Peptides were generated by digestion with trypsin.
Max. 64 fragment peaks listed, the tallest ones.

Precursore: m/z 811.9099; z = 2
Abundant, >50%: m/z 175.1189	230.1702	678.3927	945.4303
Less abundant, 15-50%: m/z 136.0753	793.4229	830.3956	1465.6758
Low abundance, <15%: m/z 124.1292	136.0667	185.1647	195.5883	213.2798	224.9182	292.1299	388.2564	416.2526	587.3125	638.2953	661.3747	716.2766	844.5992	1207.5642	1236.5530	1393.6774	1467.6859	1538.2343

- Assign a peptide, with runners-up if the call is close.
  1) (+229.16)-WGNQDDYQLVR (confidence 99%)

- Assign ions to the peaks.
  175.12 [y1 +R]; 678.39 [y5]; 793.42 [y6 +D]; 1207.56 [y10]; 416.25 [b1 +(+229.16)-W]; 587.31 [b3 +GN]; 830.40 [b5 +QD]; 945.43 [b6 +D]; 1236.55 [b8 +YQ]; 661.37 [y5-NH3]; 388.26 [a1]; 292.13 [int YQ]; 136.08 [Imm-Y]; 230.17 [cleaved tag]

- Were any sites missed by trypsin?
  None were missed.

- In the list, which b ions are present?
  b1, b3, b5, b6 and b8.

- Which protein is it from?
  Casein kinase II subunit alpha (CSNK2A1, P68400), residues 33 to 43 (shared; other genes: 2).